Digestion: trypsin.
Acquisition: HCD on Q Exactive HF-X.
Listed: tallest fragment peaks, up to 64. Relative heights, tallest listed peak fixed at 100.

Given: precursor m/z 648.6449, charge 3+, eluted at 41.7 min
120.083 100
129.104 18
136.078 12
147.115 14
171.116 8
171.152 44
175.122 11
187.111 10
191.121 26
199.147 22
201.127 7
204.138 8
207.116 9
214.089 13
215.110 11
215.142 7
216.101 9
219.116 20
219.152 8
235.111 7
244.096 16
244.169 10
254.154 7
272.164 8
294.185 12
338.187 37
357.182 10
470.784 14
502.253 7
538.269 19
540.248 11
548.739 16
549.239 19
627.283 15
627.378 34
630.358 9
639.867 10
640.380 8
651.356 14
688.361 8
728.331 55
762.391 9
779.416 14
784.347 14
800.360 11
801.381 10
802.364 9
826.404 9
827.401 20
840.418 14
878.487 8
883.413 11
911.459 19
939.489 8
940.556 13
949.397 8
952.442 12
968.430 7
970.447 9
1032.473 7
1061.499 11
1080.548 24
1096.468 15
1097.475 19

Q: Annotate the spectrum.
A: 175.12 is y1 +R | 338.19 is y2 +Y | 540.25 is y4 +SD | 627.28 is y5 +S | 728.33 is y6 +T | 827.40 is y7 +V | 1061.50 is y9 +SF | 784.35 is b7 | 883.41 is b8 +V | 970.45 is b9 +S | 952.44 is b9-H2O | 120.08 is Imm-F | 136.08 is Imm-Y

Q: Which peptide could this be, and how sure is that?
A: {"FENHGQAVSFVTSSDYR": 0.99}

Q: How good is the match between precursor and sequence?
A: We calculate m/z 648.6343, so the error is +16.4 ppm.

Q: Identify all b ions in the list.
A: b7, b8 and b9.

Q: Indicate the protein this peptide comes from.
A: RNA helicase (deaD, A0A1D2KMV1, Brochothrix thermosphacta), residues 336 to 352.

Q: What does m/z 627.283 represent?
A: What appears at m/z 627.283 is y5, namely the last 5 residues (SSDYR), charge 1+.